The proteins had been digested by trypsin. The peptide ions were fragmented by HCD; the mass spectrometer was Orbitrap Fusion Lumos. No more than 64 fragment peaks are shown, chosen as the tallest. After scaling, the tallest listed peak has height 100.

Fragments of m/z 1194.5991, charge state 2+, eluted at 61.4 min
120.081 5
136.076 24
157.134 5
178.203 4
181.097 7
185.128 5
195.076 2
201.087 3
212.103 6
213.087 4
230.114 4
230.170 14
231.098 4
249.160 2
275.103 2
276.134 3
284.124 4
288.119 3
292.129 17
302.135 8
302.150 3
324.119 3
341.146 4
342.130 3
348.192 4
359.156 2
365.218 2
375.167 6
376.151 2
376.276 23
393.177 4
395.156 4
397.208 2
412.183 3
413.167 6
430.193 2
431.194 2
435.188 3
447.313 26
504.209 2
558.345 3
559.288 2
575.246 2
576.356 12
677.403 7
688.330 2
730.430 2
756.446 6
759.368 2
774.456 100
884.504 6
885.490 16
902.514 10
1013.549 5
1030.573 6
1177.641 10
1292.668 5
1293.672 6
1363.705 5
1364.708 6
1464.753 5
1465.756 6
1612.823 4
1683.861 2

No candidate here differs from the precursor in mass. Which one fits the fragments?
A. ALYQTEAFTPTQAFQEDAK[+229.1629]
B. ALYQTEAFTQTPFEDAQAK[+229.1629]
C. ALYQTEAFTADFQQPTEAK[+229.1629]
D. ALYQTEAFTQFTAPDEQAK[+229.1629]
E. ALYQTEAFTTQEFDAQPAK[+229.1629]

C, ALYQTEAFTADFQQPTEAK[+229.1629].

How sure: 99%
Annotation:
m/z 120.08: imm. F
m/z 136.08: imm. Y
m/z 157.13: a2
m/z 185.13: b2
m/z 201.09: int(EA)
m/z 212.10: int(QT-18)
m/z 213.09: int(TE-18)
m/z 230.11: int(QT)
m/z 230.17: whole tag
m/z 231.10: int(TE)
m/z 276.13: int(FQ)
m/z 284.12: int(TEA-18)
m/z 288.12: int(TAD)
m/z 292.13: int(YQ)
m/z 302.14: int(TEA)
m/z 341.15: int(QTE-18)
m/z 348.19: b3
m/z 359.16: int(QTE)
m/z 375.17: int(YQT-18)
m/z 376.28: y1
m/z 393.18: int(YQT)
m/z 430.19: int(QTEA)
m/z 435.19: int(FTAD)
m/z 447.31: y2
m/z 558.35: y3-18
m/z 559.29: b5-18
m/z 576.36: y3
m/z 677.40: y4
m/z 688.33: b6-18
m/z 756.45: y5-18
m/z 759.37: b7-18
m/z 774.46: y5
m/z 884.50: y6-18
m/z 885.49: y6-17
m/z 902.51: y6
m/z 1013.55: y7-17
m/z 1030.57: y7
m/z 1177.64: y8
m/z 1292.67: y9
m/z 1293.67: y9 M+1
m/z 1363.71: y10
m/z 1364.71: y10 M+1
m/z 1464.75: y11
m/z 1465.76: y11 M+1